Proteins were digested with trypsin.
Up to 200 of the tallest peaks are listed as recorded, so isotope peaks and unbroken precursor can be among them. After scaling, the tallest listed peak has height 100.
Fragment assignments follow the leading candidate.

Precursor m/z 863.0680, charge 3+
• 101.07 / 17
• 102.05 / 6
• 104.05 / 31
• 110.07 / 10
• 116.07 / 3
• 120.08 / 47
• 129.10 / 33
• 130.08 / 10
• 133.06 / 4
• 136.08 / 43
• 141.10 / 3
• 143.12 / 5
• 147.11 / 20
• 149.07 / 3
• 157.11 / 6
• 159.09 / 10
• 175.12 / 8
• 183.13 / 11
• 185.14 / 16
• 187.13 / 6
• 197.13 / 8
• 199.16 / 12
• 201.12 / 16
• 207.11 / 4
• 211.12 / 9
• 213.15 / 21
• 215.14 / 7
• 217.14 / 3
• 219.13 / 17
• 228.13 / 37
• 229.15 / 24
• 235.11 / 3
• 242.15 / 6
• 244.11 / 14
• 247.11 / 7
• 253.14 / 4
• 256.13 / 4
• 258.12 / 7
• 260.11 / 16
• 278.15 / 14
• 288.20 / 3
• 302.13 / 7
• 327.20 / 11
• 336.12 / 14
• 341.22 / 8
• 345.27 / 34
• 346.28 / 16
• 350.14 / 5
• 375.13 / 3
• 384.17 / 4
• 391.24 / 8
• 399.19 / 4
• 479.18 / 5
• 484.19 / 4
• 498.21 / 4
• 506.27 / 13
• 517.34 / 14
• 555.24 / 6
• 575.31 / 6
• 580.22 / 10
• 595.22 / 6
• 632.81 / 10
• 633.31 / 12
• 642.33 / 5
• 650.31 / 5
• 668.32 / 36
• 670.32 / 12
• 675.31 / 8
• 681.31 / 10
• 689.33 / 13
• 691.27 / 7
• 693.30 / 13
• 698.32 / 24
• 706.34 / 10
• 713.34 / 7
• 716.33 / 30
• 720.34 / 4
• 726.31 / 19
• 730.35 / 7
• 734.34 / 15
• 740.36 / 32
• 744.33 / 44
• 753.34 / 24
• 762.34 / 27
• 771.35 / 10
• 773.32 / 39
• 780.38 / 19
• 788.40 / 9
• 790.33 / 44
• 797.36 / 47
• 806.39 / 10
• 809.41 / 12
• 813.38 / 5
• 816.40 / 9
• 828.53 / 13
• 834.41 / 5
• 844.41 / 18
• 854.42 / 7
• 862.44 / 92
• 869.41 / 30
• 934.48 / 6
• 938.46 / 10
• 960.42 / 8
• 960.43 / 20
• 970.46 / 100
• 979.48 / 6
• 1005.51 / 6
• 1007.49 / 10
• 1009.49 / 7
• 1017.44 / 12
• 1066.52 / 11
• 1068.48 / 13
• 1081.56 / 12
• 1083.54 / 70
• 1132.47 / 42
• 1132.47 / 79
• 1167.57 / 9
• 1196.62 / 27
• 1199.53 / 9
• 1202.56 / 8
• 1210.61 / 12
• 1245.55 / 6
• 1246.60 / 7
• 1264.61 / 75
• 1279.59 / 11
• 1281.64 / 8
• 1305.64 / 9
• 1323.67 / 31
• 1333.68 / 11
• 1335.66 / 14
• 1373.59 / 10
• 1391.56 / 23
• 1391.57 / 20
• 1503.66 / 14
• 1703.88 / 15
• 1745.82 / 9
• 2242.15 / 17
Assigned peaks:
147.11,y1+
278.15,y2+
391.24,y3+
506.27,y4+
740.36,y6+
869.41,y7+
970.46,y8+
1083.54,y9+
1196.62,y10+
960.43,y16++
247.11,b2+
384.17,b3+
498.21,b4+
555.24,b5+
668.32,b6+
797.36,b7+
399.19,b7++
960.42,b8+
1017.44,b9+
1132.47,b10+
1391.57,b12+
1066.52,y9-NH3+
650.31,b6-H2O+
744.33,b13-NH3++
302.13,TEA internal
336.12,YGD internal
350.14,EYG internal
375.13,DMQ internal
479.18,EAYD internal
101.07,immonium Q
104.05,immonium M
110.07,immonium H
136.08,immonium Y
Best hit: M[+15.9949]VHNGIEYGDMQLITEAYDIMK [0.98]
Molecular formula: C112H175N27O37S3
Monoisotopic mass: 2586.1804 Da
Precursor error: +0.7 ppm
Matched intensity: 32%
Bond coverage: 18 of 21
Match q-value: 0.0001
Observed mass: 2586.182 Da